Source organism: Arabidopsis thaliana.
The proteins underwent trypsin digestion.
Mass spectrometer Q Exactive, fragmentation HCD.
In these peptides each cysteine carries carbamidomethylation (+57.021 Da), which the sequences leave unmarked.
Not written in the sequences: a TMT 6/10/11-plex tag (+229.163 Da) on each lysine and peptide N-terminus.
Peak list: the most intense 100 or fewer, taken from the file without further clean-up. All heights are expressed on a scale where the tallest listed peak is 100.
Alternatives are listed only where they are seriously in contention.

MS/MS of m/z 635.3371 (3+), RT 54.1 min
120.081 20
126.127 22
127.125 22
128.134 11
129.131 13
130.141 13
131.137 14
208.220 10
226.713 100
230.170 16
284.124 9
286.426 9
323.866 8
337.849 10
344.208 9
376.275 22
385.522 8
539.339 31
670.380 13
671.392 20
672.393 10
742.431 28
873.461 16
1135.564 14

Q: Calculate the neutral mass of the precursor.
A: By the relation M = (m/z − 1.00728) × 3, M is 1902.989 Da.

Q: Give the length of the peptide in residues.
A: Number of residues: 12.

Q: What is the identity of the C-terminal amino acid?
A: Lysine [K].

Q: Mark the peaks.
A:
imm. F: 120.081
tag reporter: 126.127
tag reporter: 127.125
tag reporter: 128.134
tag reporter: 129.131
tag reporter: 130.141
tag reporter: 131.137
whole tag: 230.170
b1: 344.208
y1: 376.275
y2: 539.339
y3: 670.380
b4: 671.392
b4 iso1: 672.393
b5: 742.431
b6: 873.461
b8: 1135.564

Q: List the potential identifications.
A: NLVDAMFDVMYK - confident, 99%